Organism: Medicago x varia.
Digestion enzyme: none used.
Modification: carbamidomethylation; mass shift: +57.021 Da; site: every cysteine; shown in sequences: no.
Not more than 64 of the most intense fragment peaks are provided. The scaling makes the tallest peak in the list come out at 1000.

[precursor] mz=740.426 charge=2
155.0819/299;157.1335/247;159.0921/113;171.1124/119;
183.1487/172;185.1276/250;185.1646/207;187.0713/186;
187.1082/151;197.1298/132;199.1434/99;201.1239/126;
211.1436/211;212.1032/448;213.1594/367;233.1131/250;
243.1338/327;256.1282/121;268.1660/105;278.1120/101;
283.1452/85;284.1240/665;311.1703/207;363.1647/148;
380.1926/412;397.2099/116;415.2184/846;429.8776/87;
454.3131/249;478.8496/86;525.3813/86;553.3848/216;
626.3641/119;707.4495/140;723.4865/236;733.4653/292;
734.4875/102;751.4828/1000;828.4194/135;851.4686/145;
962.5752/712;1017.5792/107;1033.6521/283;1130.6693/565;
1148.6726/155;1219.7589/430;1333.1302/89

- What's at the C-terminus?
  Aspartate, written D.

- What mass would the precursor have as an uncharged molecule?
  Applying (m/z − 1.00728) × 2 yields 1478.837 Da.

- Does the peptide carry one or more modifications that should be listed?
  None.

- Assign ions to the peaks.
  233.1131 y2 +VD, 185.1276 b2 +IA, 454.3131 b4 +LR, 553.3848 b5 +V, 751.4828 b7 +PT, 962.5752 b9 +PN, 1148.6726 b11 +VS, 733.4653 b7-H2O, 1130.6693 b11-H2O, 157.1335 a2, 723.4865 a7, 311.1703 internal-PNV

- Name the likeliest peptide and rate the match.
  1. IALRVPTPNVSVVD | very strong, 99%

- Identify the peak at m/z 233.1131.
  The signal at m/z 233.1131 is annotated y2: the last 2 residues (VD), charge 1+.

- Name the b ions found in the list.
  b2, b4, b5, b7, b9 and b11.

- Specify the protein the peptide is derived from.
  Glyceraldehyde-3-phosphate dehydrogenase (GAPDH, C8CGU0, Medicago sativa), residues 299 to 312 (not unique: other genes encoding it, 4).